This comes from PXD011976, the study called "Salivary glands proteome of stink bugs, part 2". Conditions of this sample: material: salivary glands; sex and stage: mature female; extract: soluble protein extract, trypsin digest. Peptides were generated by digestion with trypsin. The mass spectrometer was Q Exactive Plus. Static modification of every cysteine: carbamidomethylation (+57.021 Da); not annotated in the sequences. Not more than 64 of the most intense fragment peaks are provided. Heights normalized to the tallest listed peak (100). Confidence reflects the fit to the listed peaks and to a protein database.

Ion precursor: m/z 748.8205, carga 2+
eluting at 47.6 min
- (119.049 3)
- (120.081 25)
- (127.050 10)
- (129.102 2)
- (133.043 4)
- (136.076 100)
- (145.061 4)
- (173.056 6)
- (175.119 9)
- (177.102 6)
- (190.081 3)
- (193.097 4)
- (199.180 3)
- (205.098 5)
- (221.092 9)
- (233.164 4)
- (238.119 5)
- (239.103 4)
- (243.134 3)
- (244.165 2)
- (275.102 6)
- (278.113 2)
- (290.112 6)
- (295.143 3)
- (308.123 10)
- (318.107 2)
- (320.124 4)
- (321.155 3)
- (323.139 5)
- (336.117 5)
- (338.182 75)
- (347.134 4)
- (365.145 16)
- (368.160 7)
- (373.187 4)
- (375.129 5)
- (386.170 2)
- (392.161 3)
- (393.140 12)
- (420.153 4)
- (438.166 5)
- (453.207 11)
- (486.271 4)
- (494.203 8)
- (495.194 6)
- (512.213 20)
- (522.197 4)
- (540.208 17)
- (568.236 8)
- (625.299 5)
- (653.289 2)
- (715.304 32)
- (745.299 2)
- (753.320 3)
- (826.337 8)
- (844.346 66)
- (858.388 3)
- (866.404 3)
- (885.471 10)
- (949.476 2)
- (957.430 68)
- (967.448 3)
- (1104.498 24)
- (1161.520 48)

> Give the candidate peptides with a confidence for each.
#1 N[Deamidated]GYGFIEFDDYR	secure

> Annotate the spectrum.
120.081 is imm(F), 136.076 is imm(Y), 145.061 is a2, 173.056 is b2, 175.119 is y1, 177.102 is internal-GF-CO, 193.097 is internal-GY-CO, 205.098 is internal-GF, 221.092 is internal-GY, 243.134 is internal-IE, 278.113 is internal-GYG, 308.123 is a3, 318.107 is b3-H2O, 321.155 is y2-NH3, 336.117 is b3, 338.182 is y2, 365.145 is a4, 368.160 is internal-YGF, 375.129 is b4-H2O, 393.140 is b4, 453.207 is y3, 512.213 is a5, 522.197 is b5-H2O, 540.208 is b5, 568.236 is y4, 625.299 is a6, 653.289 is b6, 715.304 is y5, 826.337 is y6-H2O, 844.346 is y6, 957.430 is y7, 1104.498 is y8, 1161.520 is y9

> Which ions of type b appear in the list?
b2, b3, b4, b5 and b6.

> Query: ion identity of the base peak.
The signal at m/z 136.076 is annotated imm(Y): the immonium ion of tyrosine.

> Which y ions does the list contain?
y1, y2, y3, y4, y5, y6, y7, y8 and y9.